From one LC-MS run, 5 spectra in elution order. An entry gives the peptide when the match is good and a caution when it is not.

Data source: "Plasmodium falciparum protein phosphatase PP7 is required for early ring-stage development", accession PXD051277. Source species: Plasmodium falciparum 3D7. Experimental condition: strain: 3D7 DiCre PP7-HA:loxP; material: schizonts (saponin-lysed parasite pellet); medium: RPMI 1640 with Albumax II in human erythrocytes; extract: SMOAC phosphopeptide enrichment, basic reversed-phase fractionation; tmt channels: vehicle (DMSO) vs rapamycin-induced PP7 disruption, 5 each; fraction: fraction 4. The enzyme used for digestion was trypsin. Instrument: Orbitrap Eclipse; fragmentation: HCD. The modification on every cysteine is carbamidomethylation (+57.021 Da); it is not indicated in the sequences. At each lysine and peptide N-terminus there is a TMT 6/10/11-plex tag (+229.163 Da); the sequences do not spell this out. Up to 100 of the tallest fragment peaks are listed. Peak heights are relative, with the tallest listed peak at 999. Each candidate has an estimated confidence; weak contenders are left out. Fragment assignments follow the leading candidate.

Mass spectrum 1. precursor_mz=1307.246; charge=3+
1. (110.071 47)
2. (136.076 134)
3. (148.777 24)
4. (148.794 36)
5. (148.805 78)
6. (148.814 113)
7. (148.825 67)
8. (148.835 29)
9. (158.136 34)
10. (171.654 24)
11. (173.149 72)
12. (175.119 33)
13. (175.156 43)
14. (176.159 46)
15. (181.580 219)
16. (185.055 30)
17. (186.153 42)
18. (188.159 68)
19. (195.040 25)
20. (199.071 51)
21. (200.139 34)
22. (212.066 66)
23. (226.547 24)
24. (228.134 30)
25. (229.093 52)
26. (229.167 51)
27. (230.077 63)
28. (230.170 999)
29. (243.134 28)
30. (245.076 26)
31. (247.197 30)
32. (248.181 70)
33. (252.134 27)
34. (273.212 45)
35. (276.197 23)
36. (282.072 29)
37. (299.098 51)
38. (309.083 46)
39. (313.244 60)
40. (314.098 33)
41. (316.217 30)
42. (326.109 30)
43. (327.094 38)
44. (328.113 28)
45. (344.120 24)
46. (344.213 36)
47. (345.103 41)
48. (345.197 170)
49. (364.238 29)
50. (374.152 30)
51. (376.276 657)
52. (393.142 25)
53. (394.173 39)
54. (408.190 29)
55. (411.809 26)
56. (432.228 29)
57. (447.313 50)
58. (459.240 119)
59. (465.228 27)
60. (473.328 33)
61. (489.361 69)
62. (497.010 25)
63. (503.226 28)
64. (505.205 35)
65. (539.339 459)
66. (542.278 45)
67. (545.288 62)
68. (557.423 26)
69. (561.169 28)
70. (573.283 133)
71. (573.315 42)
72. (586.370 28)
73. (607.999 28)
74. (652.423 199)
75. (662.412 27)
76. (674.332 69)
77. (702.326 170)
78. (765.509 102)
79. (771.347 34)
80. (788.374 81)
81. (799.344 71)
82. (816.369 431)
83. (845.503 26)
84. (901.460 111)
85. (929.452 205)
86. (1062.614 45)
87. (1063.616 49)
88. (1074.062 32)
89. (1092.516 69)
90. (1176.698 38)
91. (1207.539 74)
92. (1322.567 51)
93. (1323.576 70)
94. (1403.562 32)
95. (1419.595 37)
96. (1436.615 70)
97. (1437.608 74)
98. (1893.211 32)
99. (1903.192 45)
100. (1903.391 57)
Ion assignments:
376.28	y1 +K
539.34	y2 +Y
652.42	y3 +L
765.51	y4 +L
345.20	b1 +D
459.24	b2 +N
573.28	b3 +N
702.33	b4 +E
816.37	b5 +N
929.45	b6 +L
1092.52	b7 +Y
1207.54	b8 +D
1322.57	b9 +D
1436.62	b10 +N
1062.61	y7-H3PO4
799.34	b5-NH3
1419.60	b10-NH3
545.29	a3
674.33	a4
788.37	a5
901.46	a6
200.14	internal NL-CO
228.13	internal NL
229.09	internal NN
230.08	internal DN
243.13	internal EI
344.12	internal NND
345.10	internal DDN
136.08	immonium Y
230.17	cleaved tag
1063.62	y7-H3PO4 13C
1323.58	b9 13C
1437.61	b10 13C
Best hit: DNNENLYDDNIINNDNNDS(+79.97)EIS(+79.97)NNLLYK as its M+2 isotope, 90%
PTMs: phosphorylation on S19 and phosphorylation on S22; Species: Plasmodium falciparum; Precursor neutral mass: 3918.716 Da (M+2 peak); Residues whose order the peaks leave open: I11-N24

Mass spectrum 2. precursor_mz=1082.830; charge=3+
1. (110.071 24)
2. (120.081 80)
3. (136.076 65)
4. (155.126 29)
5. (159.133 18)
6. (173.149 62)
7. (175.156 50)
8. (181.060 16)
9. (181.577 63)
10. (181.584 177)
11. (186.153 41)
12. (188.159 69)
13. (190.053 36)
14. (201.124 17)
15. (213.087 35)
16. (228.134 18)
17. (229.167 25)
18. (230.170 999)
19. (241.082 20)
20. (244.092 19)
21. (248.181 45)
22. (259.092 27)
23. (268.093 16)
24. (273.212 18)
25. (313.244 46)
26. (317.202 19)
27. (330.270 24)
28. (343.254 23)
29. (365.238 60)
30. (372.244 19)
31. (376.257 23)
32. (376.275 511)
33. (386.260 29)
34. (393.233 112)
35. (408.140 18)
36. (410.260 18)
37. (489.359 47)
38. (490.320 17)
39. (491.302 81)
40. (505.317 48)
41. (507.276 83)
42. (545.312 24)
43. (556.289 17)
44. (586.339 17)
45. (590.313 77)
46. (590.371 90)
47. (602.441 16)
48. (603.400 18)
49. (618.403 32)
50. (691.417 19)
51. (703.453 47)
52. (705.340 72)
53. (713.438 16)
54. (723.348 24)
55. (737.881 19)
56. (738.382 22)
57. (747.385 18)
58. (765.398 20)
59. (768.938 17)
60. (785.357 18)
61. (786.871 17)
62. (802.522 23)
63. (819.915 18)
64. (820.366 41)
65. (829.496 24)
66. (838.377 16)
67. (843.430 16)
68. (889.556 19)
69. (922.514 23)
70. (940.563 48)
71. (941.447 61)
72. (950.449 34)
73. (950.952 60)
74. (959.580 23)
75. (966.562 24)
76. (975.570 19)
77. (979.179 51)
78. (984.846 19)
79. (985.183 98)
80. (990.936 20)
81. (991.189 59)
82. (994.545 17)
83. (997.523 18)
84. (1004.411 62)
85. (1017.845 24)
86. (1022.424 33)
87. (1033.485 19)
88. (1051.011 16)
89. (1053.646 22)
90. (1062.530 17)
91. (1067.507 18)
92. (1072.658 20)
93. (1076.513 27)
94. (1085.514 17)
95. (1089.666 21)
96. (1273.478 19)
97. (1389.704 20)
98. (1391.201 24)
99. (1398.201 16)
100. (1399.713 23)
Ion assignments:
376.28	y1 +K
491.30	y2 +D
590.37	y3 +V
703.45	y4 +I
802.52	y5 +V
889.56	y6 +S
393.23	b1 +Y
507.28	b2 +N
723.35	b4 +TD
838.38	b5 +D
590.31	b3-H2O
705.34	b4-H2O
820.37	b5-H2O
1022.42	b7-H3PO4
786.87	b9-H2O^2
365.24	a1
136.08	immonium Y
230.17	cleaved tag
Best hit: YNTDDS(+79.97)DIKY(+79.97)EDIS(+79.97)SVIVDK, 35%; alternatively YNTDDS(+79.97)DIKYEDIS(+79.97)S(+79.97)VIVDK, 25%; alternatively YNT(+79.97)DDS(+79.97)DIKY(+79.97)EDISSVIVDK, 20%; alternatively YNT(+79.97)DDS(+79.97)DIKYEDIS(+79.97)SVIVDK, 5%
The peaks do not settle the modification site.
Species: Plasmodium falciparum; Precursor neutral mass: 3245.468 Da

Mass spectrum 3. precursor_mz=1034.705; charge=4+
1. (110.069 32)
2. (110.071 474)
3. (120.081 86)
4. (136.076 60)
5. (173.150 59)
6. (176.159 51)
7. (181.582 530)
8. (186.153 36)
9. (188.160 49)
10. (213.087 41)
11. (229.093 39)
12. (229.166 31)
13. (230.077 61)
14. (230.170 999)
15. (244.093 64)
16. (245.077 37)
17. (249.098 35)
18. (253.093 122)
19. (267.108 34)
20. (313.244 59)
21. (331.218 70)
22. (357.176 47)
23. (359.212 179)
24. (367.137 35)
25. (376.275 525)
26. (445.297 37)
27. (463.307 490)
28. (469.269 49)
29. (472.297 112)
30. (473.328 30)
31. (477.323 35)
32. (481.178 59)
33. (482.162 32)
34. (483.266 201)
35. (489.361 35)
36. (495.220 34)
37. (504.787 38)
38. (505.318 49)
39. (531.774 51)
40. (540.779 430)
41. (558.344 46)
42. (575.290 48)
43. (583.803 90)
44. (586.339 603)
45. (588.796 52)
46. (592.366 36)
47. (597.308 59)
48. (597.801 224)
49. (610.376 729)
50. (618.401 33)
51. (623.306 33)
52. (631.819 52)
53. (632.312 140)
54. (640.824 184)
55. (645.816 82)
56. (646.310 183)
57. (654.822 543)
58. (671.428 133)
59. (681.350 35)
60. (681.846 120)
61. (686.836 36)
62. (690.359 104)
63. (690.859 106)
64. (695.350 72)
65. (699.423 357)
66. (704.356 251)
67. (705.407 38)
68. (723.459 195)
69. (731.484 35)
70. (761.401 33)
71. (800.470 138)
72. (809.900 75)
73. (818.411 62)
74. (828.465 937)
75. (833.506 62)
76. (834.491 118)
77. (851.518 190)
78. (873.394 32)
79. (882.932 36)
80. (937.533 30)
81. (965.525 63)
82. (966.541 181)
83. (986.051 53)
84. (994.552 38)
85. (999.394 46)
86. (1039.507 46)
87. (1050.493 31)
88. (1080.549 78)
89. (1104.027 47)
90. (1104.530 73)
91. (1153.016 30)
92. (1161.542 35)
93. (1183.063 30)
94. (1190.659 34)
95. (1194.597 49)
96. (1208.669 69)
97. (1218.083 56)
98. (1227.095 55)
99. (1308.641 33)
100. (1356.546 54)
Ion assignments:
376.28	y1 +K
463.31	y2 +S
610.38	y3 +F
723.46	y4 +I
851.52	y5 +Q
966.54	y6 +D
1208.67	y8 +EI
359.21	b1 +E
472.30	b2 +L
586.34	b3 +N
699.42	b4 +L
828.47	b5 +E
965.53	b6 +H
483.27	b6^2
1080.55	b7 +D
540.78	b7^2
1194.60	b8 +N
597.80	b8^2
1308.64	b9 +N
654.82	b9^2
704.36	b10^2 +V
818.41	b12^2 +LD
882.93	b13^2 +E
445.30	y2-H2O
592.37	y3-H2O
833.51	y5-H2O
834.49	y5-NH3
1190.66	y8-H2O
1356.55	y19-NH3^2
531.77	b7-H2O^2
588.80	b8-H2O^2
645.82	b9-H2O^2
646.31	b9-NH3^2
695.35	b10-H2O^2
809.90	b12-NH3^2
331.22	a1
558.34	a3
671.43	a4
800.47	a5
937.53	a6
229.09	internal NN
230.08	internal DN
244.09	internal DQ
245.08	internal DE
249.10	internal EH-H2O
253.09	internal HD
267.11	internal EH
357.18	internal NLE
367.14	internal HDN
481.18	internal HDNN
495.22	internal LEHD
110.07	immonium H
120.08	immonium F
136.08	immonium Y
230.17	cleaved tag
Best hit: ELNLEHDNNVLDEYNS(+79.97)RNS(+79.97)S(+79.97)DEIDQIFSK, 35%; alternatively ELNLEHDNNVLDEY(+79.97)NS(+79.97)RNS(+79.97)SDEIDQIFSK, 20%; alternatively ELNLEHDNNVLDEY(+79.97)NS(+79.97)RNSS(+79.97)DEIDQIFSK, 20%; alternatively ELNLEHDNNVLDEY(+79.97)NSRNS(+79.97)S(+79.97)DEIDQIFSK, 20%
The peaks do not settle the modification site.
Species: Plasmodium falciparum; Precursor neutral mass: 4134.791 Da

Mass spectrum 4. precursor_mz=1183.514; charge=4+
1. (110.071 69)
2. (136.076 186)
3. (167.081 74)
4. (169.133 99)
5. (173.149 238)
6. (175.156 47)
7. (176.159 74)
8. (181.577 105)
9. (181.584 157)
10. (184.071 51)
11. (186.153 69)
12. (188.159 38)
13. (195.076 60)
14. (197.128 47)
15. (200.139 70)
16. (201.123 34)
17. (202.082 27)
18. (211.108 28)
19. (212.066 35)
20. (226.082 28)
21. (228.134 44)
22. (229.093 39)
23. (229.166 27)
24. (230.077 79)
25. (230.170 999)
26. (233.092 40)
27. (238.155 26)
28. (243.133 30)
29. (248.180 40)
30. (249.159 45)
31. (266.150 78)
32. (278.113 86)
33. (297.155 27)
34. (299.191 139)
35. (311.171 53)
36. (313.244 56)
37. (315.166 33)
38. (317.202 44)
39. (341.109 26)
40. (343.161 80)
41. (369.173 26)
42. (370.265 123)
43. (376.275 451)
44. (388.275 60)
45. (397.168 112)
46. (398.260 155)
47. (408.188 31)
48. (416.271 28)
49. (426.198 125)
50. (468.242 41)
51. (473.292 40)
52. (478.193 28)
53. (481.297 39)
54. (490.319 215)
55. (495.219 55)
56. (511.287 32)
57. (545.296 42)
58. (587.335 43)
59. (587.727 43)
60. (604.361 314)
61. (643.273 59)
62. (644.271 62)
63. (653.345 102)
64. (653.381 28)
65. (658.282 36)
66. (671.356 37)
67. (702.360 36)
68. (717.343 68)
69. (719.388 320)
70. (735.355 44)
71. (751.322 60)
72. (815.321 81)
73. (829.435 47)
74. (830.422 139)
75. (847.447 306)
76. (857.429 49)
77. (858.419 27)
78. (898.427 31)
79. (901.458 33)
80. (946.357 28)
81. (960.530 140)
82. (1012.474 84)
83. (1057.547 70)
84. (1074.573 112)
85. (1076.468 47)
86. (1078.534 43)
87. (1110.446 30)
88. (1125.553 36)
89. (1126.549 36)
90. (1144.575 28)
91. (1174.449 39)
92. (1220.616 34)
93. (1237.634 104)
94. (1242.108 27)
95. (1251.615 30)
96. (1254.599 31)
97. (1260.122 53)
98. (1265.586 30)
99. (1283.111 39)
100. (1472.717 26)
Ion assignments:
376.28	y1 +K
490.32	y2 +N
604.36	y3 +N
719.39	y4 +D
847.45	y5 +Q
960.53	y6 +I
1074.57	y7 +N
1237.63	y8 +Y
397.17	b1 +S(+79.97)
643.27	b3 +VM(+15.99)
815.32	b5 +GD
946.36	b6 +M
1174.45	b8 +NN
473.29	y2-NH3
587.34	y3-NH3
702.36	y4-NH3
829.44	y5-H2O
830.42	y5-NH3
1057.55	y7-NH3
1220.62	y8-NH3
398.26	b2-H3PO4
545.30	b3-H3PO4
717.34	b5-H3PO4
751.32	b5-CH4SO
1076.47	b8-H3PO4
1110.45	b8-CH4SO
369.17	a1
468.24	a2
169.13	internal PV-CO
197.13	internal PV
200.14	internal NL-CO
202.08	internal ND-CO
228.13	internal NL
229.09	internal NN
230.08	internal ND
243.13	internal LE
278.11	internal YN
311.17	internal PVN
343.16	internal NDI
426.20	internal PVND
110.07	immonium H
136.08	immonium Y
230.17	cleaved tag
Best hit: S(+79.97)VM(+15.99)GDMNNLELNS(+79.97)LHRS(+79.97)ELYS(+79.97)PVNDIYNIQDNNK, 40%; alternatively S(+79.97)VM(+15.99)GDMNNLELNSLHRS(+79.97)ELY(+79.97)S(+79.97)PVNDIYNIQDNNK, 20%; alternatively S(+79.97)VM(+15.99)GDMNNLELNS(+79.97)LHRSELY(+79.97)S(+79.97)PVNDIYNIQDNNK, 20%; alternatively S(+79.97)VM(+15.99)GDMNNLELNS(+79.97)LHRS(+79.97)ELY(+79.97)SPVNDIYNIQDNNK, 5%
The peaks do not settle the modification site.
Species: Plasmodium falciparum; Precursor neutral mass: 4730.027 Da

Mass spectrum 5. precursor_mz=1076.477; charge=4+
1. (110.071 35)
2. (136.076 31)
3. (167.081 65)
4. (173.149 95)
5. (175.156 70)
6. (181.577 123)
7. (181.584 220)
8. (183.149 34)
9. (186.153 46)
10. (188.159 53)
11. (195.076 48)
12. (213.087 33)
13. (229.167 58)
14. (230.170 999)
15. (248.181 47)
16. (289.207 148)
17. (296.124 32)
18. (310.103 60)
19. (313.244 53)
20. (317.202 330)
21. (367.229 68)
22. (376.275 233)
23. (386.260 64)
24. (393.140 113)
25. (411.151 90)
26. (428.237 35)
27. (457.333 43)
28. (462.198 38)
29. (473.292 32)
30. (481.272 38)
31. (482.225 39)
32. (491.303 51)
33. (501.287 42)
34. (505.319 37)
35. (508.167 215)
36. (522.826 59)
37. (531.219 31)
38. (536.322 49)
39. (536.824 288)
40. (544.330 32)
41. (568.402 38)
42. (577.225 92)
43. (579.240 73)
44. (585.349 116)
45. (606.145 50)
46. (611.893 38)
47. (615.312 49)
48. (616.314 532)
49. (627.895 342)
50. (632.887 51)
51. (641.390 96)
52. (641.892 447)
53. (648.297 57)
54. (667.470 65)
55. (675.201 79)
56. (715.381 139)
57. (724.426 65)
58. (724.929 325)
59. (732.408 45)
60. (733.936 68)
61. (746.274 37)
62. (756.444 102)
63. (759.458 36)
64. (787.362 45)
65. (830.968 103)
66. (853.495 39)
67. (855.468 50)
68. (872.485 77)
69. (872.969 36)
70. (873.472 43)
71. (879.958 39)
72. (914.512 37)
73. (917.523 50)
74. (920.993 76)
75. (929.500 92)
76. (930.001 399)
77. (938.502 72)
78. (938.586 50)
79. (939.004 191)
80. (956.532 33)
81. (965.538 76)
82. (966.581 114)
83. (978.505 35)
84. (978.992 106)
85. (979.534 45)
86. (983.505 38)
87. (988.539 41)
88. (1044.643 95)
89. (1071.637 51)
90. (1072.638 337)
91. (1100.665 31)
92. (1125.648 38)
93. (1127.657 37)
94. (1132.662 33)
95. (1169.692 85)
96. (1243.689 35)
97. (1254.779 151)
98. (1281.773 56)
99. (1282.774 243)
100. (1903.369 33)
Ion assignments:
376.28	y1 +K
491.30	y2 +D
367.23	b1 +H
481.27	b2 +N
855.47	b5 +FLN
428.24	b5^2
473.29	y2-H2O
110.07	immonium H
230.17	cleaved tag
Best hit: HNFLNLIDQS(+79.97)RES(+79.97)S(+79.97)FLDEKDDS(+79.97)LTNDDK, 15%; alternatively HNFLNLIDQSRES(+79.97)S(+79.97)FLDEKDDS(+79.97)LT(+79.97)NDDK, 10%; alternatively HNFLNLIDQS(+79.97)RESS(+79.97)FLDEKDDS(+79.97)LT(+79.97)NDDK, 10%; alternatively HNFLNLIDQS(+79.97)RES(+79.97)S(+79.97)FLDEKDDSLT(+79.97)NDDK, 10%
The peaks do not settle the modification site.
Precursor neutral mass: 4301.879 Da